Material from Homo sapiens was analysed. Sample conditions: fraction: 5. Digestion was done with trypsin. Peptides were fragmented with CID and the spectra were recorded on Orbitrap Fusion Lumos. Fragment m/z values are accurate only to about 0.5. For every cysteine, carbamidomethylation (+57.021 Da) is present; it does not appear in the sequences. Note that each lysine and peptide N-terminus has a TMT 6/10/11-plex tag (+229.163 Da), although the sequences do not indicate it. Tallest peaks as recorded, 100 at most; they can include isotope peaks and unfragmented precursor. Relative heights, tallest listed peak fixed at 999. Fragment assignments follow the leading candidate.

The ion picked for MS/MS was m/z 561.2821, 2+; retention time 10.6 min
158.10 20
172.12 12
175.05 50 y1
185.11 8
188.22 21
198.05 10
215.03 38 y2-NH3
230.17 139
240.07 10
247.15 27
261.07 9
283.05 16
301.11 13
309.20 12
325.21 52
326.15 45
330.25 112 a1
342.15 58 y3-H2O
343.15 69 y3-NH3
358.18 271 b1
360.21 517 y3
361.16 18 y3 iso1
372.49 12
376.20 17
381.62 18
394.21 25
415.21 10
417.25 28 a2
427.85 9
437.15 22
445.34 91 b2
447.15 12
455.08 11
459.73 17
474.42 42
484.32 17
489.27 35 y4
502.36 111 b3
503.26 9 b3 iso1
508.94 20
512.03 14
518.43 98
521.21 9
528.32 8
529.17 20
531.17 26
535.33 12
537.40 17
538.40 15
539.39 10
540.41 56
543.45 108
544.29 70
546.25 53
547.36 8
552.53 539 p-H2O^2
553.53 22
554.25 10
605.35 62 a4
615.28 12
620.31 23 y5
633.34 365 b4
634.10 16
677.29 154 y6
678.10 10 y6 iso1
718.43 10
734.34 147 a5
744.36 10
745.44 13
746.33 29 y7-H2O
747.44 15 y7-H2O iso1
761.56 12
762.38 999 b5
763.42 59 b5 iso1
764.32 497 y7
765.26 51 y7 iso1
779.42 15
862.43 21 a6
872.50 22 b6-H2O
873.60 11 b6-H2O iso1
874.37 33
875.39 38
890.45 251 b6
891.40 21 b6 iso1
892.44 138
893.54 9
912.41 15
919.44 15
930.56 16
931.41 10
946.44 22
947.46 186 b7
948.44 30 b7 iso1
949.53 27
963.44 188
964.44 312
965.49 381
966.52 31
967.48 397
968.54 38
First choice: QSGMEQGR (confidence 0.99)
Modified residues: only the fixed ones; Calculated monoisotopic mass: 1120.5498 Da; Species: Homo sapiens; Precursor neutral mass: 1120.550 Da; Order not shown by the fragments: none